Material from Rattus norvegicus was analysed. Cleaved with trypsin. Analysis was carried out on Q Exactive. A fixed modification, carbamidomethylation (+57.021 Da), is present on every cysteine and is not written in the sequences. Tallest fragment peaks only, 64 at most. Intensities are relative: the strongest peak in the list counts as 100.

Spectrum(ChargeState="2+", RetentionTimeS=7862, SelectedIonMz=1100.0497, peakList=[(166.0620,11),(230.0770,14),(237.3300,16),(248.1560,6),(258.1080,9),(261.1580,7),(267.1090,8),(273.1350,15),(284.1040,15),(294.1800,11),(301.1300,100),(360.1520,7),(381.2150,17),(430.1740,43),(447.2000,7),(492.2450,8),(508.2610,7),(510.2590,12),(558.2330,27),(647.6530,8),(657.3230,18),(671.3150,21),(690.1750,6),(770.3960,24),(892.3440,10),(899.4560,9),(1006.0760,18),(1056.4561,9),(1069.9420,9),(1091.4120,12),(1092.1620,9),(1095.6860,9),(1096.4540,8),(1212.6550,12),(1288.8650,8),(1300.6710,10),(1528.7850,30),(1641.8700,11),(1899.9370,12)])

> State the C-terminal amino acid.
Lysine (K).

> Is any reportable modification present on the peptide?
No reportable modification.

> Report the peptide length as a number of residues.
18 residues in total.

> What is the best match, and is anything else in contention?
YHEQLSTQSLIELFESFK
Confidence: 99%
Runners-up: none in contention

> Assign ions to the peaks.
mz,ion
294.1800,y2
381.2150,y3
510.2590,y4
657.3230,y5
770.3960,y6
899.4560,y7
1212.6550,y10
1528.7850,y13
1641.8700,y14
301.1300,b2
430.1740,b3
558.2330,b4
671.3150,b5
1300.6710,b11
492.2450,y4-H2O
1056.4561,b9-H2O
273.1350,a2
258.1080,internal EQ
261.1580,internal LF
267.1090,internal HE

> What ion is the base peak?
At m/z 301.1300: b2, corresponding to the first 2 residues (YH), charge 1+.